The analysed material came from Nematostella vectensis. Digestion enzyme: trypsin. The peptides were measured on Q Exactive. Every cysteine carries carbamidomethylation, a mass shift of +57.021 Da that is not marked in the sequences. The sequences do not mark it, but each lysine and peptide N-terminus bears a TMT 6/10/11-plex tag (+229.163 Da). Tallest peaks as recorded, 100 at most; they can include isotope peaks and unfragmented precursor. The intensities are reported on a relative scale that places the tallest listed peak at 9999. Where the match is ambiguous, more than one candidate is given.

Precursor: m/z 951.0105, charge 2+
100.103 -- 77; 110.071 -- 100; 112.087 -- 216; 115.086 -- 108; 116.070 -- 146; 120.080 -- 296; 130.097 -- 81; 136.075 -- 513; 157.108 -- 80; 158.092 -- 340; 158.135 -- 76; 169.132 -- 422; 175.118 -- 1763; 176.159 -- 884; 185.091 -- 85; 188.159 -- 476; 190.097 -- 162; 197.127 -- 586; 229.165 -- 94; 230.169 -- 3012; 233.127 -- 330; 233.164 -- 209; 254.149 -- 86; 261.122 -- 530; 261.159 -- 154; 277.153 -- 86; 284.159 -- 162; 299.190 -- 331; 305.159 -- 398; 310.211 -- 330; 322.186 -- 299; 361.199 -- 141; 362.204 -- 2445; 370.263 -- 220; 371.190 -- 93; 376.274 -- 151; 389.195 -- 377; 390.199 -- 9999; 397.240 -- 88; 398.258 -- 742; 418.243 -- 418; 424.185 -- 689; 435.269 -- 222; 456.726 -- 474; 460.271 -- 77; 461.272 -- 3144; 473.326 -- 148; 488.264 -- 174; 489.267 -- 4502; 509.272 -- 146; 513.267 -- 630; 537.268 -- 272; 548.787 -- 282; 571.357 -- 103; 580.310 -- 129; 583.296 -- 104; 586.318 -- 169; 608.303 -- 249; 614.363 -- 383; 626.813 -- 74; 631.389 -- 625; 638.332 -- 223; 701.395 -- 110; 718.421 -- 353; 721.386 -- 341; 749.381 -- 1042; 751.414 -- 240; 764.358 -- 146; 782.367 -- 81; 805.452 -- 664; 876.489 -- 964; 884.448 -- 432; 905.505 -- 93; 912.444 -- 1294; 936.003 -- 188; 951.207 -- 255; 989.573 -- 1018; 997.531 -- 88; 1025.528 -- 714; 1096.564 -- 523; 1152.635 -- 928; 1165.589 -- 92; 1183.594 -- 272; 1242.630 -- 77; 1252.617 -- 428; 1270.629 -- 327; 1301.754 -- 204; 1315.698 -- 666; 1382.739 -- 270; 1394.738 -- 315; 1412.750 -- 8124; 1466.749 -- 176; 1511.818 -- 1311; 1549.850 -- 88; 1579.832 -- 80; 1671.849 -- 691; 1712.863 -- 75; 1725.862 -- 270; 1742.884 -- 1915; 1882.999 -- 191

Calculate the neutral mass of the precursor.
In daltons, 1900.006, from (m/z − 1.00728) × 2.

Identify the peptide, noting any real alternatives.
CVPYYLASSPVLFR
P(correct): 0.99

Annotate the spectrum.
* 390.199 = b1+
* 1412.750 = y12+
* 489.267 = b2+
* 461.272 = a2+
* 230.169 = whole tag
* 362.204 = a1+
* 175.118 = y1+
* 1511.818 = y13+
* 912.444 = b5+
* 749.381 = b4+
* 989.573 = y9+
* 876.489 = y8+
* 1152.635 = y10+
* 1025.528 = b6+
* 424.185 = PYY internal
* 1315.698 = y11+
* 805.452 = y7+
* 631.389 = y5+
* 197.127 = VP internal
* 261.122 = PY internal
* 1096.564 = b7+
* 136.075 = imm Y
* 884.448 = a5+
* 1252.617 = b9-H2O+
* 169.132 = VP-CO internal
* 418.243 = y3-NH3+
* 305.159 = y2-NH3+
* 614.363 = y5-NH3+
* 718.421 = y6+
* 721.386 = a4+
* 158.092 = y1-NH3+
* 233.127 = PY-CO internal
* 310.211 = PVL internal
* 1270.629 = b9+
* 1394.738 = y12-H2O+
* 322.186 = y2+
* 120.080 = imm F
* 537.268 = PYYL internal
* 1183.594 = b8+
* 608.303 = PYYLA internal
* 435.269 = y3+
* 112.087 = imm R-NH3
* 233.164 = LF-CO internal
* 1466.749 = b11+
* 586.318 = b3+
* 284.159 = SPV internal
* 261.159 = LF internal
* 701.395 = y6-NH3+
* 371.190 = SSPV internal
* 1165.589 = b8-H2O+
* 397.240 = SPVL internal
* 997.531 = a6+
* 277.153 = YL internal
* 185.091 = SP internal
* 1579.832 = b12+
* 157.108 = y1-H2O+
* 1242.630 = a9+

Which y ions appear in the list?
y1, y2, y3, y5, y6, y7, y8, y9, y10, y11, y12 and y13.

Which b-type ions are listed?
b1, b2, b3, b4, b5, b6, b7, b8, b9, b11 and b12.

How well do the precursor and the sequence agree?
Computed m/z 951.0133, giving -2.9 ppm error.

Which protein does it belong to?
Choline transporter-like protein (NEMVEDRAFT_v1g241158, A7RWE1), residues 151 to 164 (not unique: other genes encoding it, 1).